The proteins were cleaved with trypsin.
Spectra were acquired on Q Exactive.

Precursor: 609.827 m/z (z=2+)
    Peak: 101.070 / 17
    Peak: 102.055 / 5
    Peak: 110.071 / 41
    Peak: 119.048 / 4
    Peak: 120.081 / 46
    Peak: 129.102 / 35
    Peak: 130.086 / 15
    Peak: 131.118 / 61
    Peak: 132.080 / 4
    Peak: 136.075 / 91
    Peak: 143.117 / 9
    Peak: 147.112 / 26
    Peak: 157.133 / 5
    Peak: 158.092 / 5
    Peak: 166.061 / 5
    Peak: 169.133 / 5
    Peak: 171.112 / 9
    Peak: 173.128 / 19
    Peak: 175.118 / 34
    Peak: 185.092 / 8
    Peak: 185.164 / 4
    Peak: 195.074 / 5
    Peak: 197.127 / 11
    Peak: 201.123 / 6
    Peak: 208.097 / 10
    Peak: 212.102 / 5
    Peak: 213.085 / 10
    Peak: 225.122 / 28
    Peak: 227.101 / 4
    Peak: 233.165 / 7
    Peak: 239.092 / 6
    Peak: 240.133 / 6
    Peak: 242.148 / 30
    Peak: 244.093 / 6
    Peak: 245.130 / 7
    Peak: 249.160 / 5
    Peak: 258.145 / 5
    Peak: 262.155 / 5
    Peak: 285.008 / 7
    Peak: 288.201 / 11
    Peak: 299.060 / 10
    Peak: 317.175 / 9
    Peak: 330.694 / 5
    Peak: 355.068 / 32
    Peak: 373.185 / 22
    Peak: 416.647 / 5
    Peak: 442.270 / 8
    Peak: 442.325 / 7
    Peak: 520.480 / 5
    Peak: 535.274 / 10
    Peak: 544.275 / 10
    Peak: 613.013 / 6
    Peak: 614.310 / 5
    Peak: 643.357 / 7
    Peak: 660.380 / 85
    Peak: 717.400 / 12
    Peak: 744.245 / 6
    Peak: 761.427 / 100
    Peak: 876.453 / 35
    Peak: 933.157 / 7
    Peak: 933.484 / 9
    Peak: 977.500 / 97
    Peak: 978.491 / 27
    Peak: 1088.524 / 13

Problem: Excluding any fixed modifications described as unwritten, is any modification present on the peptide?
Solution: No, none.

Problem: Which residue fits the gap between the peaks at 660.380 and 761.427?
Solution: It works out to 101.047, which fits threonine (T) (residue mass 101.048).

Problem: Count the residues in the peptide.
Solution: 10 residues in total.

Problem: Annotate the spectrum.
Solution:
  175.118 y1+ +R
  288.201 y2+ +I
  660.380 y5+ +PFQ
  330.694 y5++
  761.427 y6+ +T
  876.453 y7+ +D
  977.500 y8+ +T
  242.148 b2+ +IQ
  158.092 y1-NH3+
  643.357 y5-NH3+
  1088.524 y9-NH3+
  544.275 y9-H2O++
  225.122 b2-NH3+
  245.130 internal-PF
  373.185 internal-PFQ
  101.070 imm(Q)
  120.081 imm(F)

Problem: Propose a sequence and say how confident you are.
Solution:
1. IQTDTPFQIR (99%)

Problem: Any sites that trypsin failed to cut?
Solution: Count: 0.

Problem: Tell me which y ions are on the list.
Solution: y1, y2, y5, y6, y7 and y8.